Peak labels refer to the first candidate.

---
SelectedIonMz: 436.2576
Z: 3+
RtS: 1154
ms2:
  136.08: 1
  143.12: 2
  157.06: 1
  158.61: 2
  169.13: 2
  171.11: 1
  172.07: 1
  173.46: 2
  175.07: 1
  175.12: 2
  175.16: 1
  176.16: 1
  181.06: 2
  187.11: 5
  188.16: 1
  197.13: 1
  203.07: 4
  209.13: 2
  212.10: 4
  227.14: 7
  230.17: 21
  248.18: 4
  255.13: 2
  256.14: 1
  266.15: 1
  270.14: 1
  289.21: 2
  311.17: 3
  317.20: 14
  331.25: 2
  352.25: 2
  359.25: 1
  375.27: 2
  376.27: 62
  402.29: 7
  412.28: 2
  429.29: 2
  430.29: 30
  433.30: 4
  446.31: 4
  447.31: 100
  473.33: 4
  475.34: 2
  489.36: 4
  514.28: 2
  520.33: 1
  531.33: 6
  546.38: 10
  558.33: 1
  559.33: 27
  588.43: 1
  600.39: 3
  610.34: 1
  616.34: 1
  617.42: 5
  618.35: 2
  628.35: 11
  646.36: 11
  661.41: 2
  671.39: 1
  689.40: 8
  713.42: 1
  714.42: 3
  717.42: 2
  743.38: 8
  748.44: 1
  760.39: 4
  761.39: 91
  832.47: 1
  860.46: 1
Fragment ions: 447.31 y2, 761.39 b5, 376.27 y1, 430.29 b2, 559.33 b3, 230.17 cleaved tag, 317.20 b1, 646.36 b4, 628.35 b4-H2O, 546.38 y3, 743.38 b5-H2O, 402.29 a2, 531.33 a3, 203.07 internal SD, 289.21 a1, 661.41 y4, 143.12 internal VA-CO, 412.28 b2-H2O, 359.25 y1-NH3, 860.46 b6, 748.44 y5, 171.11 internal VA, 175.07 internal SD-CO
Sequence: [TMT6plex]-SLESDVAK[TMT6plex]
Chance of being right: 99%
Could also be: -
Modified residues: a TMT 6/10/11-plex tag on the N-terminus and a TMT 6/10/11-plex tag on K8 | Elemental formula: C51[13C]8H101N11[15N]2O19 | Theoretical neutral mass: 1305.7546 Da | Bond coverage: 7 of 7 | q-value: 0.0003 | Order not shown by the fragments: none

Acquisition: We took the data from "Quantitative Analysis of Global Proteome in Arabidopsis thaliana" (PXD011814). The sample originates from Arabidopsis thaliana. Experimental condition: material: seedling. Proteins were digested with trypsin. Instrument and fragmentation method: Q Exactive, HCD.